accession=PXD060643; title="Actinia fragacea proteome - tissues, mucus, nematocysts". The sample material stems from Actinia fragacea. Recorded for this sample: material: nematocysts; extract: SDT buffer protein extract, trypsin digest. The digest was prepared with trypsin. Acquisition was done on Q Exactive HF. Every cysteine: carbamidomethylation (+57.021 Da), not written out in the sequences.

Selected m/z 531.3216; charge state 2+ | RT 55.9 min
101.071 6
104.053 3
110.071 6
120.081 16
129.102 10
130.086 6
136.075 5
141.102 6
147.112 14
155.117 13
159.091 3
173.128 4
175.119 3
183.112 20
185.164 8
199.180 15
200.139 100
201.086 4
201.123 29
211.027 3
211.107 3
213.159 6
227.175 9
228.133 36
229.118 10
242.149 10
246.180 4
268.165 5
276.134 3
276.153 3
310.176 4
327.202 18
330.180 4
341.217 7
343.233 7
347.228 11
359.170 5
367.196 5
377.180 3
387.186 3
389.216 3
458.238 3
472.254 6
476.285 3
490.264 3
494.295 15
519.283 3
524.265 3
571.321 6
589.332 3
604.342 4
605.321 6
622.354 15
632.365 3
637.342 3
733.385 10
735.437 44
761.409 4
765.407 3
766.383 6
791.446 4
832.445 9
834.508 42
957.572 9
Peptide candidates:
1. NLVIQFTVK - 99%
Mods: none | Formula: C50H84N12O13 | Theoretical neutral mass: 1060.6281 Da | Backbone bonds with an ion: 7 of 8 | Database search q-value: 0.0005 | Source protein: Calreticulin (LOC116307343, A0A6P8J0L6) | Position in protein: 89-97 | Neutral mass: 1060.629 Da
Assigned peaks: imm(Q) = 101.071 | imm(F) = 120.081 | y1-H2O = 129.102 | y1-NH3 = 130.086 | y1 = 147.112 | int TV-CO = 173.128 | int TV-H2O = 183.112 | int LV-CO = 185.164 | a2 = 200.139 | int TV = 201.123 | b2-NH3 = 211.107 | int LV = 213.159 | b2 = 228.133 | int IQ = 242.149 | y2 = 246.180 | int QF = 276.134 | b3-NH3 = 310.176 | b3 = 327.202 | int VIQ = 341.217 | y3 = 347.228 | int QFT-H2O = 359.170 | int QFT = 377.180 | int IQF = 389.216 | y4-H2O = 476.285 | int IQFT = 490.264 | y4 = 494.295 | y5-H2O = 604.342 | y5-NH3 = 605.321 | y5 = 622.354 | y6 = 735.437 | y7 = 834.508